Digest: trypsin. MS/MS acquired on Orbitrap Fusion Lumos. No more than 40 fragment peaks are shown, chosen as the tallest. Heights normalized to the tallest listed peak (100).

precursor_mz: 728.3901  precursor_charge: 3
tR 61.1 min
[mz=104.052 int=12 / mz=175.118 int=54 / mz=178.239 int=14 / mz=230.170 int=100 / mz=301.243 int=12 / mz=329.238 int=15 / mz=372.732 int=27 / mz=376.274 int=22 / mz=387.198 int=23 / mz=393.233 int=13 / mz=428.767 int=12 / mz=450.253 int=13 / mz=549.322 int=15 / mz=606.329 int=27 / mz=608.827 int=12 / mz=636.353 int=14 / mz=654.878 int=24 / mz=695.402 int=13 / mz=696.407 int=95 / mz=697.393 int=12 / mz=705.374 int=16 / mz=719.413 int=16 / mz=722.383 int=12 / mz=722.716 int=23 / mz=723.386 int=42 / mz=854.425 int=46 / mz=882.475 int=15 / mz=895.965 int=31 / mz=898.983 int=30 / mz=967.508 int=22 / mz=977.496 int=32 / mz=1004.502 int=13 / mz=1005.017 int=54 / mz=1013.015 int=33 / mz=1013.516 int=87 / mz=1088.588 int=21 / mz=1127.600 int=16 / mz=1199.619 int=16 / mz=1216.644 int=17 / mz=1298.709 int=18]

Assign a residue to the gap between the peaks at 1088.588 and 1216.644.
Between the peaks lies a gap of 128.056, matching glutamine (Q), for which the residue mass is 128.059.

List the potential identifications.
[TMT6plex]-YGVSSMIQSQEK[TMT6plex]PDR (confidence 0.99)

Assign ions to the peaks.
  175.118 y1
  387.198 y3
  372.732 y4²⁺
  1088.588 y7
  1216.644 y8
  608.827 y8²⁺
  895.965 y14²⁺
  393.233 b1
  450.253 b2
  549.322 b3
  636.353 b4
  723.386 b5
  854.425 b6
  967.508 b7
  898.983 b12²⁺
  1005.017 b14²⁺
  1199.619 y8-NH3
  705.374 b5-H2O
  722.383 prec-H2O³⁺
  722.716 prec-NH3³⁺
  104.052 immonium M
  230.170 cleaved tag

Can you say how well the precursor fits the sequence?
theoretical_mz=728.3892; error=+1.2 ppm.